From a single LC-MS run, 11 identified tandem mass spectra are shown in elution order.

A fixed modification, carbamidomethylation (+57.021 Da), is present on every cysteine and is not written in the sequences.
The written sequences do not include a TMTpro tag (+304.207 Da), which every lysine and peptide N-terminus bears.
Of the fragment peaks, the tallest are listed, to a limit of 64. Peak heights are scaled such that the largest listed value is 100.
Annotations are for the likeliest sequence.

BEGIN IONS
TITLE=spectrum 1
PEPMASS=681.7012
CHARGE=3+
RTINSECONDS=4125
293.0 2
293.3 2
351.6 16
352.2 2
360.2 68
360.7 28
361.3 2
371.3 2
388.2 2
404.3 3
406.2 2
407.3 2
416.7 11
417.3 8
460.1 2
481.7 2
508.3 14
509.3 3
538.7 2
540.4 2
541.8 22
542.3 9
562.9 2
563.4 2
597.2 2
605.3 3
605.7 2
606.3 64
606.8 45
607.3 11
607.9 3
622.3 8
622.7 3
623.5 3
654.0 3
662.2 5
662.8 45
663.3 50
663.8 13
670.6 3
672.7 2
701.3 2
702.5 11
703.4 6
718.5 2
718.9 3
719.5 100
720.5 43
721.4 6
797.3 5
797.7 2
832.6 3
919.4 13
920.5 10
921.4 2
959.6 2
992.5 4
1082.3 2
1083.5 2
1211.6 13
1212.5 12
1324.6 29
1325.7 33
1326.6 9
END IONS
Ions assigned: 508.3 -> y2 +GK, 622.3 -> y3 +N, 719.5 -> y4 +P, 832.6 -> y5 +L, 416.7 -> y5^2, 562.9 -> y7^2 +YE, 919.4 -> b6, 541.8 -> b7^2 +Y, 1211.6 -> b8 +E, 606.3 -> b8^2, 797.3 -> b12^2, 605.3 -> y3-17, 360.2 -> y4^2 or b4^2, 662.8 -> y9^2 or b9^2, 702.5 -> b10-18^2 or y4-17, 1324.6 -> b9 or y9, 509.3 -> y2+i, 920.5 -> b6+i, 1212.5 -> b8+i
Matches: {"IGEDAEYELPNGK": 0.99}

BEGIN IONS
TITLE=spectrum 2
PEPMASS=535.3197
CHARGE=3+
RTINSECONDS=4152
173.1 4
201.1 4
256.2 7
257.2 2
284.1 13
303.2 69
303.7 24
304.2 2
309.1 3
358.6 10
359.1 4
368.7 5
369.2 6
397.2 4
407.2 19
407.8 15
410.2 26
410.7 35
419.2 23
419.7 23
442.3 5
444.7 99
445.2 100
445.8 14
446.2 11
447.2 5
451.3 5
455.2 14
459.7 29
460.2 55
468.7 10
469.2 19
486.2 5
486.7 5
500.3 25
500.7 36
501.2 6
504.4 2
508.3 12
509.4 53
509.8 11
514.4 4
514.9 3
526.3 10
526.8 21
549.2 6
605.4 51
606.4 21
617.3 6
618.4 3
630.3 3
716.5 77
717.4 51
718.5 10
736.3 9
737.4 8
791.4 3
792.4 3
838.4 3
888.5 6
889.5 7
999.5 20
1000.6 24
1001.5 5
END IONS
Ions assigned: 451.3 -> y1 +K, 508.3 -> y2 +G, 605.4 -> y3 +P, 303.2 -> y3^2, 791.4 -> y4 +W, 888.5 -> y5 +P, 445.2 -> y5^2, 617.3 -> b3 +SPQ, 716.5 -> b4 +V, 358.6 -> b4^2, 407.2 -> b5^2 +P, 999.5 -> b6 +W, 500.7 -> b6^2, 606.4 -> y3+i, 618.4 -> b3+i
Matches: {"SPQVPWPGK": 0.99}

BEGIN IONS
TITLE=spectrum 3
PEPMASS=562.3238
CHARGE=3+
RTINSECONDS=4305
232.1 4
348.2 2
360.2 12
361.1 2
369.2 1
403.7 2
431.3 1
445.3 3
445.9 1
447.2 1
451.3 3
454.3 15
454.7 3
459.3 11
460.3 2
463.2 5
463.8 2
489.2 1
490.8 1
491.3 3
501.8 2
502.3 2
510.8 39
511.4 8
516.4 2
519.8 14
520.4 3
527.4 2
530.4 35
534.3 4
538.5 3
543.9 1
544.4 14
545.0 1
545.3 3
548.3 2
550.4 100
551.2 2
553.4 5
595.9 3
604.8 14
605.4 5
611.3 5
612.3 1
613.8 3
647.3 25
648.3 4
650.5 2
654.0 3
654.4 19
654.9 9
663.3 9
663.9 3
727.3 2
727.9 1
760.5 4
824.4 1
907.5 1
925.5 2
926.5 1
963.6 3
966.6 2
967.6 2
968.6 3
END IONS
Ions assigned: 232.1 -> y2 +GR, 360.2 -> y3 +Q, 459.3 -> y4 +V, 647.3 -> y6 +ST, 760.5 -> y7 +L, 925.5 -> b6, 463.2 -> b6^2, 519.8 -> b7^2 +L, 613.8 -> b9^2 +ST, 663.3 -> b10^2 +V, 454.3 -> b6-18^2, 510.8 -> b7-18^2, 604.8 -> b9-18^2, 654.4 -> b10-18^2, 361.1 -> y3+i, 460.3 -> y4+i, 648.3 -> y6+i, 926.5 -> b6+i
Matches: {"VVFSSTLSTVQGR": 0.90}

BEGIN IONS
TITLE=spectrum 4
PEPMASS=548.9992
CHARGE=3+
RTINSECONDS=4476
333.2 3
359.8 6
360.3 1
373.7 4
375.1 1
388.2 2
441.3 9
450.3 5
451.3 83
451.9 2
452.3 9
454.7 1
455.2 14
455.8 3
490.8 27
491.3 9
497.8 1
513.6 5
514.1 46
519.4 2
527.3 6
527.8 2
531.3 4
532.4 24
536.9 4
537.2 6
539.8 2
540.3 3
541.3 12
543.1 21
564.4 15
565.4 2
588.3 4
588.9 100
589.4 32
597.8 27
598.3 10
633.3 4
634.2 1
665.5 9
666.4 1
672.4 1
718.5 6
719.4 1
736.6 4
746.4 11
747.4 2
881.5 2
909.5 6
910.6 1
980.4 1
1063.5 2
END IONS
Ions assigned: 451.3 -> y1 +K, 564.4 -> y2 +L, 665.5 -> y3 +T, 333.2 -> y3^2, 736.6 -> y4 +A, 450.3 -> y5^2 +Y, 633.3 -> b3 +AEQ, 746.4 -> b4 +L, 373.7 -> b4^2, 909.5 -> b5 +Y, 455.2 -> b5^2, 490.8 -> b6^2 +A, 541.3 -> b7^2 +T, 597.8 -> b8^2 +L, 359.8 -> y4-18^2, 441.3 -> y5-18^2, 532.4 -> b7-18^2, 588.9 -> b8-18^2, 543.1 -> parent-18^3, 565.4 -> y2+i, 634.2 -> b3+i, 666.4 -> y3+i, 747.4 -> b4+i, 910.6 -> b5+i
Matches: {"AEQLYATLK": 0.99}

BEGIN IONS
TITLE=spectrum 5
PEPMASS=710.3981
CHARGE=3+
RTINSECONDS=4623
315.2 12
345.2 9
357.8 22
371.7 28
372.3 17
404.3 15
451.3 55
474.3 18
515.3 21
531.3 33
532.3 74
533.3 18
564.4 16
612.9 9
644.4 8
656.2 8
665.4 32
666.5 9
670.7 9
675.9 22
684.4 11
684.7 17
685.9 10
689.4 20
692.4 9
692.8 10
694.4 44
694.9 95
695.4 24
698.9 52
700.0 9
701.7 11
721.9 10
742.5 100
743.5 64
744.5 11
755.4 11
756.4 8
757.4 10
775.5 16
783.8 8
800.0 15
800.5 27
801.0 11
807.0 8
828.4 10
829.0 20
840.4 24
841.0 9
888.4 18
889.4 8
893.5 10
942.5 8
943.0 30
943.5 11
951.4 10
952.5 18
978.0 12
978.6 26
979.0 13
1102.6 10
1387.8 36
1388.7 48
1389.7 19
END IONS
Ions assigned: 345.2 -> y3 +VAR, 474.3 -> y4 +E, 531.3 -> y5 +G, 644.4 -> y6 +I, 888.4 -> y8 +DE, 1387.8 -> y13, 694.4 -> y13^2, 404.3 -> b1 +V, 532.3 -> b2 +Q, 742.5 -> b4 +PI, 952.5 -> b6 +PI, 828.4 -> b13^2, 942.5 -> b15^2 +EV, 978.0 -> b16^2 +A, 755.4 -> y7-18, 533.3 -> b2+i, 889.4 -> y8+i
Matches: {"VQPIPITSTDEIGEVAR": 0.99}

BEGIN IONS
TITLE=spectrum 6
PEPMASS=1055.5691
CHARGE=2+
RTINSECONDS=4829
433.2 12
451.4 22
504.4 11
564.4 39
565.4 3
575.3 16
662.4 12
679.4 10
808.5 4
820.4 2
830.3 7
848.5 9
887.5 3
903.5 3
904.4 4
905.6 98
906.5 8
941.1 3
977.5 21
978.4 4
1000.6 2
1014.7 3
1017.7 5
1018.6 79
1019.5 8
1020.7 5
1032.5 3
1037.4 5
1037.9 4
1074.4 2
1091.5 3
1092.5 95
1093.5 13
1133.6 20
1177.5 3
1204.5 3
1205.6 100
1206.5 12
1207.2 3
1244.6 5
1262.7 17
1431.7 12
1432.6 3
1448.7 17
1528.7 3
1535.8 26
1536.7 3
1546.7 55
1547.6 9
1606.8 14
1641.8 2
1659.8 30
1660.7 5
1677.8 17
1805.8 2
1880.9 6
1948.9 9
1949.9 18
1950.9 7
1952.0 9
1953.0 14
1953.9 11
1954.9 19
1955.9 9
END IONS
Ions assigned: 451.4 -> y1 +K, 564.4 -> y2 +I, 679.4 -> y3 +D, 808.5 -> y4 +E, 905.6 -> y5 +P, 1018.6 -> y6 +L, 1133.6 -> y7 +D, 1262.7 -> y8 +E, 1448.7 -> y9 +W, 1535.8 -> y10 +S, 1606.8 -> y11 +A, 1677.8 -> y12 +A, 433.2 -> b1 +Q, 504.4 -> b2 +A, 575.3 -> b3 +A, 662.4 -> b4 +S, 848.5 -> b5 +W, 977.5 -> b6 +E, 1092.5 -> b7 +D, 1205.6 -> b8 +L, 1431.7 -> b10 +PE, 1546.7 -> b11 +D, 1659.8 -> b12 +I, 887.5 -> y5-18, 1000.6 -> y6-18, 1244.6 -> y8-18, 1074.4 -> b7-18, 1528.7 -> b11-18, 1641.8 -> b12-18, 820.4 -> a5, 1177.5 -> a8, 565.4 -> y2+i, 906.5 -> y5+i, 978.4 -> b6+i, 1019.5 -> y6+i, 1093.5 -> b7+i, 1206.5 -> b8+i, 1432.6 -> b10+i, 1536.7 -> y10+i, 1547.6 -> b11+i
Matches: {"QAASWEDLPEDIK": 0.99}

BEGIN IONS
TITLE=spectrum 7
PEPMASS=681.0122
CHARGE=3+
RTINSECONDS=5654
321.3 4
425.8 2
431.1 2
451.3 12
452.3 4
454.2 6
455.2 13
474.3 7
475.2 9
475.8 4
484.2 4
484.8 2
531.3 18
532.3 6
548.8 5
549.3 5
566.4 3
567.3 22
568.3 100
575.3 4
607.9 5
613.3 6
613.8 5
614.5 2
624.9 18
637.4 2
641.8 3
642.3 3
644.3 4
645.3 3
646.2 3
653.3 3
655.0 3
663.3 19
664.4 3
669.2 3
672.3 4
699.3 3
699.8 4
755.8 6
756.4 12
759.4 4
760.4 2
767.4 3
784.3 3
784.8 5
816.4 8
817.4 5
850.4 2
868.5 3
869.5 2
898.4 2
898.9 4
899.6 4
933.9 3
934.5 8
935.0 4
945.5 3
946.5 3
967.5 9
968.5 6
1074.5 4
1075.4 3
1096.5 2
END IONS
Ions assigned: 474.3 -> y4, 531.3 -> y5 +G, 644.3 -> y6 +L, 759.4 -> y7 +D, 816.4 -> y8 +G, 945.5 -> y9 +E, 1074.5 -> y10 +E, 767.4 -> b3 +FWE, 868.5 -> b4 +T, 967.5 -> b5 +V, 1096.5 -> b6 +E, 532.3 -> y5+i, 760.4 -> y7+i, 817.4 -> y8+i, 869.5 -> b4+i, 968.5 -> b5+i, 1075.4 -> y10+i
Matches: {"FWETVEEGDLGDLAR": 0.90}

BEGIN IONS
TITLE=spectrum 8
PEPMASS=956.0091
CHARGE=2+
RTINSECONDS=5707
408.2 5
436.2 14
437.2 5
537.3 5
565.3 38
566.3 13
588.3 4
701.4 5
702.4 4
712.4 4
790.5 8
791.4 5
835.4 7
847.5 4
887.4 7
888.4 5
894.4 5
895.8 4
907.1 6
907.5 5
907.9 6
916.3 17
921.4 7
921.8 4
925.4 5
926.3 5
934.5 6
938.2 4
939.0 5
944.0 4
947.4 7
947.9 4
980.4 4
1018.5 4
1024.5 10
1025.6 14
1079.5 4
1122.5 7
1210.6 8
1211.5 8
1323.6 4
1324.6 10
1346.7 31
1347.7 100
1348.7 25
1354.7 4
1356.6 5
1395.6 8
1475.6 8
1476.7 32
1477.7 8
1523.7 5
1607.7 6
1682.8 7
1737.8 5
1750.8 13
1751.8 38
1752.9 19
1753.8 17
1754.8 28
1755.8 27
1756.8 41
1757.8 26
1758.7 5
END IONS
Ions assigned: 588.3 -> y5, 701.4 -> y6 +L, 887.4 -> y7 +W, 1346.7 -> y11, 1475.6 -> y12 +E, 436.2 -> b1 +M, 565.3 -> b2 +E, 790.5 -> b4 +PQ, 1024.5 -> b6 +YA, 1210.6 -> b7 +W, 1323.6 -> b8 +L, 408.2 -> a1, 537.3 -> a2, 437.2 -> b1+i, 566.3 -> b2+i, 791.4 -> b4+i, 888.4 -> y7+i
Matches: {"MEPQYAWLAQLTR": 0.99}

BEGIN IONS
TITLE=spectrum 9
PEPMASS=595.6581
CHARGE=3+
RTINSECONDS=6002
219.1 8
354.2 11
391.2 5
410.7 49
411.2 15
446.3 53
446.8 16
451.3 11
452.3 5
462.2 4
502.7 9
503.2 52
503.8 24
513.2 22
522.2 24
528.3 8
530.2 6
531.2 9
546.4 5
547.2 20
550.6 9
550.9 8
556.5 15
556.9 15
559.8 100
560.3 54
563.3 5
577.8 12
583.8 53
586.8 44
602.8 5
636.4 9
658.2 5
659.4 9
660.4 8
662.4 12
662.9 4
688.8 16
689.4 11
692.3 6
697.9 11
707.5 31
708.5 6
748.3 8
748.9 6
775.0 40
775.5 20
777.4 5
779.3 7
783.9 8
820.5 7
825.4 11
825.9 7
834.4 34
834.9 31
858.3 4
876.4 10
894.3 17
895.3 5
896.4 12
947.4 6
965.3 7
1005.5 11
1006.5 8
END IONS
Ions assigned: 219.1 -> y2 +TV, 391.2 -> y4 +TA, 462.2 -> y5 +A, 563.3 -> y6 +T, 692.3 -> y7 +E, 779.3 -> y8 +S, 894.3 -> y9 +D, 965.3 -> y10 +A, 636.4 -> b3 +FLA, 707.5 -> b4 +A, 820.5 -> b5 +L, 503.8 -> b7^2 +AD, 662.4 -> b10^2 +SET, 697.9 -> b11^2 +A, 748.3 -> b12^2 +T, 783.9 -> b13^2 +A, 834.4 -> b14^2 +T, 602.8 -> b9-18^2, 775.0 -> b13-18^2, 825.4 -> b14-18^2, 547.2 -> b8^2 or b2-18, 708.5 -> b4+i, 895.3 -> y9+i
Matches: {"FLAALADSETATATV": 0.90}

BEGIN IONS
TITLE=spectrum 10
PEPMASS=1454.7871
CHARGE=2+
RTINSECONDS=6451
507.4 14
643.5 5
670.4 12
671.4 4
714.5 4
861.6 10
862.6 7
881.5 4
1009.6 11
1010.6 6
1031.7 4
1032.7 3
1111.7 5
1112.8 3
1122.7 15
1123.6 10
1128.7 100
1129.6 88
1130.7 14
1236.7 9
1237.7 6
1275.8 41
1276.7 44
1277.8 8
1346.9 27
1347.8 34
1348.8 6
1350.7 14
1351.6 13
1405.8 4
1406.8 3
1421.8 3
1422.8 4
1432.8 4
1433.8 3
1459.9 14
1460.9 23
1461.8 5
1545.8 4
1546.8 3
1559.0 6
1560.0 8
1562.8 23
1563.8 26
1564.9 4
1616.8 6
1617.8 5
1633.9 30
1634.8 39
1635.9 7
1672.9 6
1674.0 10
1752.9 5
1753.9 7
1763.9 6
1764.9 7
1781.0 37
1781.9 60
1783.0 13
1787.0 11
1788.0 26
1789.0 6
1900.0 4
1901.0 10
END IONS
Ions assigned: 643.5 -> y6, 714.5 -> y7 +A, 861.6 -> y8 +F, 1031.7 -> y10 +GI, 1128.7 -> y11 +P, 1275.8 -> y12 +F, 1346.9 -> y13 +A, 1459.9 -> y14 +L, 1559.0 -> y15 +V, 1672.9 -> y16 +N, 1787.0 -> y17 +N, 1900.0 -> y18 +I, 507.4 -> b2 +SD, 670.4 -> b3 +Y, 881.5 -> b5 +PN, 1009.6 -> b6 +Q, 1122.7 -> b7 +I, 1236.7 -> b8 +N, 1350.7 -> b9 +N, 1562.8 -> b11 +VL, 1633.9 -> b12 +A, 1781.0 -> b13 +F, 1111.7 -> y11-17, 1432.8 -> b10-17, 1545.8 -> b11-17, 1616.8 -> b12-17, 1763.9 -> b13-17, 1421.8 -> a10, 1752.9 -> a13, 671.4 -> b3+i, 862.6 -> y8+i, 1010.6 -> b6+i, 1032.7 -> y10+i, 1112.8 -> y11-17+i, 1123.6 -> b7+i, 1129.6 -> y11+i, 1237.7 -> b8+i, 1351.6 -> b9+i, 1433.8 -> b10-17+i, 1546.8 -> b11-17+i, 1563.8 -> b11+i, 1617.8 -> b12-17+i, 1764.9 -> b13-17+i
Matches: {"SDYPNQINNVLAFPGIFAGALQVR": 0.99}

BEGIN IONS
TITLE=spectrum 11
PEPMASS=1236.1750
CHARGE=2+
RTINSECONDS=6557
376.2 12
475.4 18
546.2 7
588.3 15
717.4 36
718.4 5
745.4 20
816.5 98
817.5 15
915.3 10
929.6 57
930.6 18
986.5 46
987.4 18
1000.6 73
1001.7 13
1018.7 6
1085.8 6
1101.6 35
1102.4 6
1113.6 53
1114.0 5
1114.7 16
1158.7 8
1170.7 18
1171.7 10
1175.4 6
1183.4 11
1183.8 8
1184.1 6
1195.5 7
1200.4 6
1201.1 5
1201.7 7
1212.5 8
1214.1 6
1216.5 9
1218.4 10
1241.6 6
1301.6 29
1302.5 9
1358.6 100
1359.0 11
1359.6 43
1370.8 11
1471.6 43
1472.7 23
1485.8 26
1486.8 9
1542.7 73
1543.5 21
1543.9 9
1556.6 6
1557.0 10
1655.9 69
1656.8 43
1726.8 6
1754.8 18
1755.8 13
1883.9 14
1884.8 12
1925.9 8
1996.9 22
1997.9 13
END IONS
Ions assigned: 546.2 -> y6, 745.4 -> y8 +AQ, 915.3 -> y10 +VA, 986.5 -> y11 +A, 1101.6 -> y12 +D, 1301.6 -> y14 +AE, 1358.6 -> y15 +G, 1471.6 -> y16 +L, 1542.7 -> y17 +A, 1655.9 -> y18 +I, 1754.8 -> y19 +V, 1883.9 -> y20 +E, 1996.9 -> y21 +L, 376.2 -> b1 +A, 588.3 -> b3 +VL, 717.4 -> b4 +E, 929.6 -> b6 +VI, 1000.6 -> b7 +A, 1113.6 -> b8 +L, 1170.7 -> b9 +G, 1241.6 -> b10 +A, 1370.8 -> b11 +E, 1485.8 -> b12 +D, 1557.0 -> b13 +A, 1726.8 -> b15 +VA, 1925.9 -> b17 +AQ, 1212.5 -> y13-18, 1085.8 -> a8, 475.4 -> b2 or y5, 816.5 -> b5 or y9, 718.4 -> b4+i, 930.6 -> b6+i, 987.4 -> y11+i, 1001.7 -> b7+i, 1102.4 -> y12+i, 1171.7 -> b9+i, 1302.5 -> y14+i, 1472.7 -> y16+i, 1486.8 -> b12+i, 1656.8 -> y18+i, 1755.8 -> y19+i, 1884.8 -> y20+i, 1997.9 -> y21+i
Matches: {"AVLEVIALGAEDAVAAQAGGADR": 0.99}

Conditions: The specimen is from Streptomyces formicae. Sample details: material: whole-cell biomass; medium: SFM agar; time: 5 days growth. Protein digestion was performed with trypsin. Precursors were fragmented using CID; instrument: Orbitrap Eclipse. Fragment tolerance: 0.5 m/z.